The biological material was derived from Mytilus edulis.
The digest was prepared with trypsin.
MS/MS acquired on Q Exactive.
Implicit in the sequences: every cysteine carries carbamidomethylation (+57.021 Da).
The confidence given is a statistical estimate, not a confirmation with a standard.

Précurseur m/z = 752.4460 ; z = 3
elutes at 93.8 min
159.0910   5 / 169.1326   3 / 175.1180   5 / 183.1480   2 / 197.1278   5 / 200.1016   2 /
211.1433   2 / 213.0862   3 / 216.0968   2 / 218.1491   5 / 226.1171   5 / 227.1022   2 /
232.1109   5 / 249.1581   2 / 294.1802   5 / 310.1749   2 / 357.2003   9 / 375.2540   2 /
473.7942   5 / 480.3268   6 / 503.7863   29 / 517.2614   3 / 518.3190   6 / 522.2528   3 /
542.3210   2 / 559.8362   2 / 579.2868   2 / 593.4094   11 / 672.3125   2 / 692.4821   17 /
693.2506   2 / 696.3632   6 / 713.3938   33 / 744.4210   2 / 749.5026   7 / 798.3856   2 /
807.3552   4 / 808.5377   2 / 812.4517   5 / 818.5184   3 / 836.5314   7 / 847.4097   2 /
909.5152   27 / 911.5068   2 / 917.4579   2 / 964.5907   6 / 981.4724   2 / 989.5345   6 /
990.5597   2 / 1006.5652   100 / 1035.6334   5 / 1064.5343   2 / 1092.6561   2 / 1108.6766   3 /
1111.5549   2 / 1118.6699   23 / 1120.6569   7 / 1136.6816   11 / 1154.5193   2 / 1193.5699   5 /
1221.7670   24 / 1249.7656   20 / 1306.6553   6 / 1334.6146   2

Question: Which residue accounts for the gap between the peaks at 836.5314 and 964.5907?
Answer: The peaks are 128.0593 apart, matching glutamine (Q) with residue mass 128.0586.

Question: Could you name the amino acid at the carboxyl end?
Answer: Arginine (R)

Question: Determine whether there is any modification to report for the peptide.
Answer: No, there is none to report.

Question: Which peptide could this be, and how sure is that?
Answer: RPLILVGSQATLPPVPAEQLR - 99%

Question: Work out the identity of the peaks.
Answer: 169.1326 (int PV-CO), 175.1180 (y1), 183.1480 (int PL-CO), 197.1278 (int PV), 200.1016 (int QA), 211.1433 (int PL), 216.0968 (int SQ), 294.1802 (int PPV), 357.2003 (y6²⁺), 375.2540 (b7²⁺), 473.7942 (b9-H2O²⁺), 480.3268 (b4), 503.7863 (y9²⁺), 518.3190 (b10²⁺), 559.8362 (b11-H2O²⁺), 593.4094 (b5), 692.4821 (b6), 696.3632 (y6-NH3), 713.3938 (y6), 749.5026 (b7), 808.5377 (a8), 812.4517 (y7), 818.5184 (b8-H2O), 836.5314 (b8), 909.5152 (y8), 964.5907 (b9), 989.5345 (y9-NH3), 1006.5652 (y9), 1035.6334 (b10), 1108.6766 (a11), 1118.6699 (b11-H2O), 1136.6816 (b11), 1221.7670 (a12), 1249.7656 (b12)

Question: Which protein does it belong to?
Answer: 2-hydroxyacyl-CoA lyase 2 (MEDL_56214, A0A8S3UCU0), residues 303 to 323 (shared; other genes: 1).